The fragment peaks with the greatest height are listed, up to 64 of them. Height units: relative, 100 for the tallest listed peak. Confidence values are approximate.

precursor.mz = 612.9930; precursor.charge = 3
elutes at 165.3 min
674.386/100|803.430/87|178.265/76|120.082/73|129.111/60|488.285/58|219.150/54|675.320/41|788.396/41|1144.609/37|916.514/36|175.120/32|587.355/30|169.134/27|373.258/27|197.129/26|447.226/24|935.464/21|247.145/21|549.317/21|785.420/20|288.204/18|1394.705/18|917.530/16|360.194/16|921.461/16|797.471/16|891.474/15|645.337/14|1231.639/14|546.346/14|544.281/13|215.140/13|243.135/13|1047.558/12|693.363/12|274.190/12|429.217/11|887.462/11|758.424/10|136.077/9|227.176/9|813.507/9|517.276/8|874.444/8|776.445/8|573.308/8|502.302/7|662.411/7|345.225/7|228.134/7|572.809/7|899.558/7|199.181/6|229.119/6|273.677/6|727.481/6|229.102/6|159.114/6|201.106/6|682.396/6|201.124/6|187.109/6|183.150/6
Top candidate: VFPVYSPMIESVDVVR
Estimated confidence: near certain
Modifications: none
Chemical formula: C85H133N19O24S
Monoisotopic mass: 1835.9492 Da
Error: +4.4 ppm
Source protein: Large ribosomal subunit protein bL19 (rplS, Q2K379)
Position in protein: 77-92
Precursor neutral mass: 1835.957 Da
Order not fixed by the main ion series: V1-F2, P3-V4
Ion assignments:
674.386/100 "y6"|803.430/87 "y7"|178.265/76 "?"|120.082/73 "immonium F"|129.111/60 "?"|488.285/58 "y4"|219.150/54 "a2"|675.320/41 "int. PVYSPM"|788.396/41 "?"|1144.609/37 "y10"|916.514/36 "y8"|175.120/32 "y1"|587.355/30 "y5"|169.134/27 "int. PV-28"|373.258/27 "y3"|197.129/26 "int. PV"|447.226/24 "int. PVYS"|935.464/21 "?"|247.145/21 "b2"|549.317/21 "?"|785.420/20 "y7-18"|288.204/18 "?"|1394.705/18 "y12"|917.530/16 "?"|360.194/16 "int. PVY"|921.461/16 "b8"|797.471/16 "?"|891.474/15 "?"|645.337/14 "?"|1231.639/14 "y11"|546.346/14 "?"|544.281/13 "int. PVYSP"|215.140/13 "int. IE-28"|243.135/13 "int. IE"|1047.558/12 "y9"|693.363/12 "b6"|274.190/12 "y2"|429.217/11 "int. SPMI"|887.462/11 "?"|758.424/10 "?"|136.077/9 "immonium Y"|227.176/9 "?"|813.507/9 "?"|517.276/8 "?"|874.444/8 "?"|776.445/8 "?"|573.308/8 "y10^2+ isotope"|502.302/7 "?"|662.411/7 "?"|345.225/7 "?"|228.134/7 "?"|572.809/7 "y10^2+"|899.558/7 "?"|199.181/6 "?"|229.119/6 "?"|273.677/6 "?"|727.481/6 "?"|229.102/6 "int. PM"|159.114/6 "int. SV-28"|201.106/6 "int. PM-28"|682.396/6 "?"|201.124/6 "?"|187.109/6 "int. SV"|183.150/6 "?"

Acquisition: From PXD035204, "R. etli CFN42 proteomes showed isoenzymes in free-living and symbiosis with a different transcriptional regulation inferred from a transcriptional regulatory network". Origin (species): Rhizobium etli CFN 42. Recorded for this sample: strain: CFN42; material: bacteroids from root nodules; setting: symbiosis with Phaseolus vulgaris; time: 18 days post-inoculation. Protease for the digest: trypsin. Acquisition: HCD on LTQ.